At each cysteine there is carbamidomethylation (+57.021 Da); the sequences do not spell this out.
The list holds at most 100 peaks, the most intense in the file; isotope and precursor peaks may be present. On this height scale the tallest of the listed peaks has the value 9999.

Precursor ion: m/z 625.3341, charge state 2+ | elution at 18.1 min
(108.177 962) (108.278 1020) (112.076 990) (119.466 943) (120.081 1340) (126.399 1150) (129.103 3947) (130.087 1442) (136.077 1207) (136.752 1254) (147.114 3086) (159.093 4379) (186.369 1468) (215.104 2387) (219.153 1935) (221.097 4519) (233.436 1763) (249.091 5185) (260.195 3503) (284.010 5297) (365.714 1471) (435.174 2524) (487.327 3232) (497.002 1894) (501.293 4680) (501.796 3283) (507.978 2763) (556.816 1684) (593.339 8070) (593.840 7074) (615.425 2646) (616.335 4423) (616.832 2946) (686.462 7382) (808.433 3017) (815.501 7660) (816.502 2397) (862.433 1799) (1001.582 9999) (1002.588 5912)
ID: M[+15.9949]TWEAKVQLK
Conf.: 0.99
Modified residues: oxidation on M1; Precursor error: +0.0 ppm; Share of listed intensity explained: 75%; Backbone bonds with an ion: 8 of 9; Precursor neutral mass: 1248.654 Da
What each peak is: 129.10 = y1-H2O; 130.09 = y1-NH3; 147.11 = y1; 159.09 = imm(W); 221.10 = a2; 249.09 = b2; 260.20 = y2; 435.17 = b3; 487.33 = y4; 501.29 = y8 2+; 501.80 = y8 2+ M+1; 593.34 = precursor-CH4SO 2+; 593.84 = precursor-CH4SO 2+ M+1; 615.43 = y5; 616.34 = precursor-H2O 2+; 616.83 = precursor-H2O 2+ M+1; 686.46 = y6; 815.50 = y7; 816.50 = y7 M+1; 862.43 = b7; 1001.58 = y8; 1002.59 = y8 M+1

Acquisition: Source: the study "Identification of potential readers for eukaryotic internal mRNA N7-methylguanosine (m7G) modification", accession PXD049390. Sample source (organism): Homo sapiens. Sample details: strain: HepG2; material: cell lysate; extract: biotinylated RNA probe streptavidin pull-down; fraction: gel band 02. Enzymatic digestion was performed using trypsin. The mass spectrometer used for acquisition was Orbitrap Fusion Lumos.